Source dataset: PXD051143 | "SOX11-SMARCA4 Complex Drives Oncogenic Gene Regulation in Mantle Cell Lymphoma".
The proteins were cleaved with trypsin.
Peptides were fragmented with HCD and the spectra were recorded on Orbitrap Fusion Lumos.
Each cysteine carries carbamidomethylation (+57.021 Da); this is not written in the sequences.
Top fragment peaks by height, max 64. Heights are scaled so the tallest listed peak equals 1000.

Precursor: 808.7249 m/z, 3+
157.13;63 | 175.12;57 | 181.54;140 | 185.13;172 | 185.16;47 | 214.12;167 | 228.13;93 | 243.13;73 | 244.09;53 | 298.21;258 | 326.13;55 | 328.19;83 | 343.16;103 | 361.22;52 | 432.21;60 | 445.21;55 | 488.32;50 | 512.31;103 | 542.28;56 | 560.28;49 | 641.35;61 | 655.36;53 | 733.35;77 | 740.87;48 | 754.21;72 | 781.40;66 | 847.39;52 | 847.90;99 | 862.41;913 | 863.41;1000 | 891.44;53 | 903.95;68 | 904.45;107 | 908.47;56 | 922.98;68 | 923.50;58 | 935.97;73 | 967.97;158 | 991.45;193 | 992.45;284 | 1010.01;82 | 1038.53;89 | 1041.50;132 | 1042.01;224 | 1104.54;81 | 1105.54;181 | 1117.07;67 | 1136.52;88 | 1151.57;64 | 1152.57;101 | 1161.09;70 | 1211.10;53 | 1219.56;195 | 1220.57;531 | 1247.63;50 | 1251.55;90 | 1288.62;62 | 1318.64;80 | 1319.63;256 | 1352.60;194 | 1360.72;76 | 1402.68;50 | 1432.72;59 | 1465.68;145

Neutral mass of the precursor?
M = (m/z − 1.00728) × 3 = 2423.153 Da.

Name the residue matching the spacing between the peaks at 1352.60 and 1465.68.
A difference of 113.08 is observed; it matches leucine or isoleucine (L/I), residue mass 113.08.

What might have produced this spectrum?
VNEFGALEVITDENEM[+15.9949]ENVKK
Confidence: 99%

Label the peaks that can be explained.
* 488.32 = y4
* 1136.52 = y9
* 1251.55 = y10
* 1352.60 = y11
* 1465.68 = y12
* 733.35 = y12^2
* 847.39 = y14^2
* 903.95 = y15^2
* 967.97 = y17^2
* 1041.50 = y18^2
* 214.12 = b2
* 343.16 = b3
* 935.97 = y17-64^2
* 326.13 = b3-17
* 847.90 = y14^2 M+1
* 904.45 = y15^2 M+1
* 1042.01 = y18^2 M+1
Looks chimeric with: AILVDLEPGTMDSVR, charge 2, m/z 808.42; its peaks: y1 175.12, b2 185.13, b3 298.21, y3 361.22, b5 512.31, y8 862.41, y9 991.45, y10 1104.54, y11 1219.56